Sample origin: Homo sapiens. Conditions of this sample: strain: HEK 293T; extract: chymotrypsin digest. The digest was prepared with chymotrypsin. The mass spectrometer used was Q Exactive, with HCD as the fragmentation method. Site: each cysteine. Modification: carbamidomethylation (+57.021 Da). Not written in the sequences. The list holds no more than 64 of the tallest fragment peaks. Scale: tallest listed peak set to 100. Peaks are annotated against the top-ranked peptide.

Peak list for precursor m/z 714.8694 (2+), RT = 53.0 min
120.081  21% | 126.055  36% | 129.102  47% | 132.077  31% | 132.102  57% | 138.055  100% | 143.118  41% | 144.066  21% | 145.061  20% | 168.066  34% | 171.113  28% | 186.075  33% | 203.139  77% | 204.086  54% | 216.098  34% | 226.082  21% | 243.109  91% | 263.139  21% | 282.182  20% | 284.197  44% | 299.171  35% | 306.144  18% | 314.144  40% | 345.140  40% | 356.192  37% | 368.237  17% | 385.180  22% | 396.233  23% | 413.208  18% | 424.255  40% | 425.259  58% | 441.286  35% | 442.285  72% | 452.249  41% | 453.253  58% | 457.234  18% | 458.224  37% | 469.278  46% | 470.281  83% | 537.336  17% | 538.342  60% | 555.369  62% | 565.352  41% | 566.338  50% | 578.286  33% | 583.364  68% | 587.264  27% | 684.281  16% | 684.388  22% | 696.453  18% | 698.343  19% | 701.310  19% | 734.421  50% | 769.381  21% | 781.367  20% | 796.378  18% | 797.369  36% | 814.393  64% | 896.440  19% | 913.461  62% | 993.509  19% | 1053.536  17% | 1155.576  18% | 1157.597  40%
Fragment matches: [(132.102, "y1 +L"), (203.139, "y2 +A"), (145.061, "b2 +SG"), (216.098, "b3 +A"), (345.140, "b4 +E"), (458.224, "b5 +L"), (587.264, "b6 +E"), (701.310, "b7 +N"), (814.393, "b8 +L"), (913.461, "b9 +V"), (684.281, "b7-17"), (796.378, "b8-18"), (797.369, "b8-17"), (896.440, "b9-17"), (314.144, "NQA internal"), (385.180, "NQAA internal")]
Matches:
1) SGAELENLVNQAAL, probability 0.99
Modified residues: none
Molecular formula: C60H101N17O23
Theoretical neutral mass: 1427.7256 Da
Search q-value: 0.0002
Protein: ATP-dependent zinc metalloprotease YME1L1 (YME1L1, Q96TA2)
Location: 542-555
Species: Homo sapiens